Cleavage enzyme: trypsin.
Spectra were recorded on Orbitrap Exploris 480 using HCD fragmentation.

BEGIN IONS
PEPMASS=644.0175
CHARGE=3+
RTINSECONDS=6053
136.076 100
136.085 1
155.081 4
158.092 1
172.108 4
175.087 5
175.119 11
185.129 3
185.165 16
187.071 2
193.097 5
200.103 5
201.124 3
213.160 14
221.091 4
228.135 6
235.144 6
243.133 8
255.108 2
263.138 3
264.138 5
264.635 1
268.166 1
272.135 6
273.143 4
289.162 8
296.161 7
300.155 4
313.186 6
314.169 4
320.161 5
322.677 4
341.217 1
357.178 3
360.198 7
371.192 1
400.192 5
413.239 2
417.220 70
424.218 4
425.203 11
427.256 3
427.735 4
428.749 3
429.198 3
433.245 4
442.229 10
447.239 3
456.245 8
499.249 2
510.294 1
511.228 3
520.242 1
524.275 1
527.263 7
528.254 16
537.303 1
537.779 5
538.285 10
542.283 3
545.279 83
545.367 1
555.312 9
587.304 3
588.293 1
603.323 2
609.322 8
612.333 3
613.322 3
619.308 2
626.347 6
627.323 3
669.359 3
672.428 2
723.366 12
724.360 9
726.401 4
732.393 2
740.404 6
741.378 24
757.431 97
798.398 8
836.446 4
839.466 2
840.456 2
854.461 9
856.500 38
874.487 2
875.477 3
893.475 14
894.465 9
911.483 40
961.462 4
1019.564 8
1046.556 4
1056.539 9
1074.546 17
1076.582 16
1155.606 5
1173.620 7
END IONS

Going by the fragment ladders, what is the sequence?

Precursor neutral mass is 1929.031 Da (m/z 644.0175, charge state 3+).

y ladder, starting at 19.018 for water plus a proton, read from the C-terminus:
y1 175.119: +156.101 = R
y2 289.162: +114.043 = N
y3 360.198: +71.036 = A
y4 417.220: +57.022 = G
y5 545.279: +128.059 = Q
y7 757.431: +212.152 = a mass that would fit L/I + V
y8 856.500: +99.069 = V
y9 1019.564: +163.064 = Y
y10 1076.582: +57.018 = G
Subtracting the last y ion from MH+: 853.46 = a gap of unknown composition

b fragments, read from the N-terminus, starting with one proton (1.007):
b2 200.103: +199.096 = a mass that would fit A + Q
b3 313.186: +113.083 = L/I
b4 442.229: +129.043 = E
b5 555.312: +113.083 = L/I
b6 626.347: +71.035 = A
b7 741.378: +115.031 = D
b8 854.461: +113.083 = L/I
b9 911.483: +57.022 = G
b10 1074.546: +163.063 = Y
b11 1173.620: +99.074 = V

That gives {199.096}LELADLGYV{212.152}QGANR; these steps do not settle the rest. Read L as L or I.

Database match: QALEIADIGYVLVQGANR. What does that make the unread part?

199.096: QA, 199.096 by calculation
212.152: LV, 212.152 by calculation
Its calculated mass is 1929.032 Da, and the precursor gives 1929.031.

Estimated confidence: confident
Peak labels: immonium Y 136.076, y1-NH3 158.092, a2 172.108, y1 175.119, internal AL 185.129, internal VL-CO 185.165, internal AD 187.071, internal GY-CO 193.097, b2 200.103, internal VL 213.160, internal GY 221.091, internal VQ 228.135, internal YV-CO 235.144, internal LE 243.133, internal YV 263.138, y2-NH3 272.135, y5 2+ 273.143, y2 289.162, b3-NH3 296.161, internal IAD 300.155, b3 313.186, internal ALE 314.169, internal GYV 320.161, y6 2+ 322.677, internal LVQ 341.217, internal ADIG 357.178, y3 360.198, y4-NH3 400.192, internal IADI 413.239, y4 417.220, b4-H2O 424.218, b4-NH3 425.203, internal ALEI 427.256, y8 2+ 428.749, internal EIAD 429.198, internal IGYV 433.245, b4 442.229, y5-NH3 528.254, b5-H2O 537.303, b5-NH3 538.285, y5 545.279, b5 555.312, b6-NH3 609.322, b6 626.347, y6-NH3 627.323, b7-H2O 723.366, y7-NH3 740.404, b7 741.378, y7 757.431, b8-H2O 836.446, y8-NH3 839.466, b8 854.461, y8 856.500, b9-H2O 893.475, b9 911.483, y9 1019.564, a10 1046.556, b10-H2O 1056.539, b10 1074.546, y10 1076.582, b11-H2O 1155.606, b11 1173.620